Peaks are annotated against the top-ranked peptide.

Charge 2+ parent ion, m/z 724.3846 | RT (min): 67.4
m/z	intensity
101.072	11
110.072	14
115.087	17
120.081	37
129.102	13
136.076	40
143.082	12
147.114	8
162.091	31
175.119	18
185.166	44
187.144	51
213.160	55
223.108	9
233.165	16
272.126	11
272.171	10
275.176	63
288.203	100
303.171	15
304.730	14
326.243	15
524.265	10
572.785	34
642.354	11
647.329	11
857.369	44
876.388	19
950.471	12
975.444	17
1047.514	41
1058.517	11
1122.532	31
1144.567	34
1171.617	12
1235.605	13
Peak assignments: y1 = 175.12 | y2 = 272.17 | y7 = 876.39 | y8 = 975.44 | y9 = 1122.53 | y10 = 1235.61 | b2 = 213.16 | b3 = 326.24 | y10-64 = 1171.62 | a2 = 185.17 | immonium F = 120.08
Assignment: IVIFVDDLNM(ox)PR
Estimated confidence: 0.99
Alternative assignments: nothing close
Modifications: oxidation on M10 | Calculated mass: 1446.7541 Da | Mass error: +0.4 ppm | Cleavages seen: 6 of 11 | Source protein: Dynein axonemal heavy chain 6 (DNAH6, Q9C0G6) | Protein positions: 2159-2170

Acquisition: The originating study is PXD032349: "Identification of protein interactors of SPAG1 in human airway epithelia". Organism(s): Homo sapiens. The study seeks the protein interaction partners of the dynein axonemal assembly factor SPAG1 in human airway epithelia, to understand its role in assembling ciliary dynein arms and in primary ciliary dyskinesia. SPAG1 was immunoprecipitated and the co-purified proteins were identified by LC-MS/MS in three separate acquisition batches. Digestion was done with trypsin. Tandem mass spectra were obtained on Q Exactive HF by means of HCD fragmentation.